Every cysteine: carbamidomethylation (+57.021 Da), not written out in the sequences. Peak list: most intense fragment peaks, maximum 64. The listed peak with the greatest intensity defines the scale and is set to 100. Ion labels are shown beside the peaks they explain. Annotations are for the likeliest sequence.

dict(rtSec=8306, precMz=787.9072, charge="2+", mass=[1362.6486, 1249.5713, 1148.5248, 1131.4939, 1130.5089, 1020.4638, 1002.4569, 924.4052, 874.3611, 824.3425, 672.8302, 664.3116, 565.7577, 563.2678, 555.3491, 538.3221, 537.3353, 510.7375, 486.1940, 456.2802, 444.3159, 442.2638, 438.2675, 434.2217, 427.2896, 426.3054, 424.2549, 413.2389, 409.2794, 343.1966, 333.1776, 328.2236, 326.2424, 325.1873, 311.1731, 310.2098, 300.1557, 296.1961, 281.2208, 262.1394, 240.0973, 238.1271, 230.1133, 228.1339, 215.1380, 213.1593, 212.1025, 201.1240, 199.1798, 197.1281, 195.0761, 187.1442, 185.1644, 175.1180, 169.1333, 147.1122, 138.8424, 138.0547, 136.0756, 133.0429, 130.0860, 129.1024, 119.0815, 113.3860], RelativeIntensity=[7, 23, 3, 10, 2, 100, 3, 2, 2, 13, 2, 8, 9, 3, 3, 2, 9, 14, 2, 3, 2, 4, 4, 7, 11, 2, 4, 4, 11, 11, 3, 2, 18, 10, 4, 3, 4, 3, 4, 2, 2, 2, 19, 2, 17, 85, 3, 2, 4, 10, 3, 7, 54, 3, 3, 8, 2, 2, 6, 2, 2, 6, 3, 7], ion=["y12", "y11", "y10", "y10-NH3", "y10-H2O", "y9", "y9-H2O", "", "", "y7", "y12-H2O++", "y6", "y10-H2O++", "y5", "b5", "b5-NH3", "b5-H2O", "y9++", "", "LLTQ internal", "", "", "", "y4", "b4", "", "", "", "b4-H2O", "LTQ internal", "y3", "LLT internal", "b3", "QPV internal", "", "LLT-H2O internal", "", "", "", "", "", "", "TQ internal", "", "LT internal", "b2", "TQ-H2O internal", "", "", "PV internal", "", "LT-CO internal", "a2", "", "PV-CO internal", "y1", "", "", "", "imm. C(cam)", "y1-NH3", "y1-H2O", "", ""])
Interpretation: VLLTQPVCTETGEK - confident
Elemental formula: C67H115N17O24S
Backbone bonds with an ion: 10 of 13
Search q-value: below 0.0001
Source protein: protein-synthesizing GTPase (TRIADDRAFT_37737, B3RYA1)
Position in protein: 436-449
Precursor neutral mass: 1573.800 Da

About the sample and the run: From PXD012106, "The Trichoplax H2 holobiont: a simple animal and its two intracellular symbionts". Source organism: Trichoplax sp. H2. Sample conditions: material: whole animals. Proteins were proteolysed with trypsin. Instrument = Q Exactive; fragmentation = HCD.